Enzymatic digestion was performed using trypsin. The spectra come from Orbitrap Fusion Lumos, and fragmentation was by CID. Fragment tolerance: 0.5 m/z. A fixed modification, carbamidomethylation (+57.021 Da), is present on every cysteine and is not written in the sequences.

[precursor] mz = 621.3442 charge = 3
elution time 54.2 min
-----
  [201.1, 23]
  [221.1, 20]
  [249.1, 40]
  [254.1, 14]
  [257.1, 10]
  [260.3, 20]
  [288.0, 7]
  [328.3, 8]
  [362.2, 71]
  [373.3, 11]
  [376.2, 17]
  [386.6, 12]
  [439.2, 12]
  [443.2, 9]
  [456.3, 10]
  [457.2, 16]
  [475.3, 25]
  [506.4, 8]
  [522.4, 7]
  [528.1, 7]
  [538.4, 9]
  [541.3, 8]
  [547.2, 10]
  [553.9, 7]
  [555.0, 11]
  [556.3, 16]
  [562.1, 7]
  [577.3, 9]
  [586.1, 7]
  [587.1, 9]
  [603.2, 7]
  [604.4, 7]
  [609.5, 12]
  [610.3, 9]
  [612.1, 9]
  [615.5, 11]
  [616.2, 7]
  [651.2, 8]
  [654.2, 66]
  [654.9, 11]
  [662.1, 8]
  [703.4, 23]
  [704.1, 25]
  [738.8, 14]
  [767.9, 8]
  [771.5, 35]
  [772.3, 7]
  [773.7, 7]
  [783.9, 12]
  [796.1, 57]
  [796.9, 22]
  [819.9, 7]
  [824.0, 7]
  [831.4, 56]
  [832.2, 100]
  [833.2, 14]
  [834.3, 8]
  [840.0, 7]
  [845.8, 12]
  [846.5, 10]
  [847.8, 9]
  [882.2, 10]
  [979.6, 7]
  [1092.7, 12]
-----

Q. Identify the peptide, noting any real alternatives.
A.
1. VTAGQVPLLVDHAIESGR, very strong

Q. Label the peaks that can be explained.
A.
- y12++, 654.2
- y13++, 703.4
- y14++, 767.9
- y15++, 796.1
- y16++, 831.4
- y16+++, 555.0
- y17++, 882.2
- b2, 201.1
- b5, 457.2
- b6, 556.3
- b12++, 616.2
- b3-H2O, 254.1
- b5-H2O, 439.2
- b11-H2O++ or b6-H2O, 538.4

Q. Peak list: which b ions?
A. b2, b5, b6 and b12.

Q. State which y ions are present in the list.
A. y12, y13, y14, y15, y16 and y17.